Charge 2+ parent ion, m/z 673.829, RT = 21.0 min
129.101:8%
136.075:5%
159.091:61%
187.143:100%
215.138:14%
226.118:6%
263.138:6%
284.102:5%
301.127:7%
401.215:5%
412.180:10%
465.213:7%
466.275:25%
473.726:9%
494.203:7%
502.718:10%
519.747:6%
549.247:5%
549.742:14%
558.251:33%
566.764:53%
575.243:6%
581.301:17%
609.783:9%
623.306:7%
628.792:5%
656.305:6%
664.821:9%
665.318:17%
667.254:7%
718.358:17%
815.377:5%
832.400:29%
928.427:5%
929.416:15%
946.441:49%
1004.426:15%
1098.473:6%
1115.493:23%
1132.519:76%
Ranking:
1. TIWNNHDRYK	very high, 99%
Modifications: none | Chemical formula: C60H87N19O17 | Calculated monoisotopic mass: 1345.6527 Da | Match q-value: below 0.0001 | Protein match: Acetate--CoA ligase (Fjoh_2859, A5FFY2) | Protein's organism: Flavobacterium johnsoniae | Order not shown by the fragments: R8-K10
Fragment assignments: 129.101 = y1-H2O, 136.075 = immonium Y, 159.091 = immonium W, 187.143 = a2, 215.138 = b2, 301.127 = int(WN), 401.215 = b3, 465.213 = y7-NH3^2, 466.275 = y3, 473.726 = y7^2, 558.251 = y8-NH3^2, 566.764 = y8^2, 581.301 = y4, 623.306 = y9^2, 664.821 = prec-H2O^2, 665.318 = prec-NH3^2, 718.358 = y5, 815.377 = y6-NH3, 832.400 = y6, 928.427 = y7-H2O, 929.416 = y7-NH3, 946.441 = y7, 1115.493 = y8-NH3, 1132.519 = y8

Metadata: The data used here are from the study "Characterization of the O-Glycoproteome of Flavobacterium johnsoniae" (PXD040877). The sample was obtained from Flavobacterium johnsoniae UW101. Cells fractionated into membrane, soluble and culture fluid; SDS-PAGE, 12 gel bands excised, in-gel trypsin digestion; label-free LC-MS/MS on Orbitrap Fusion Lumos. Recorded for this sample: strain: UW101; material: soluble fraction; extract: SDS-PAGE gel bands, trypsin digest. Proteins were proteolysed with trypsin. Spectrometer: Orbitrap Fusion Lumos.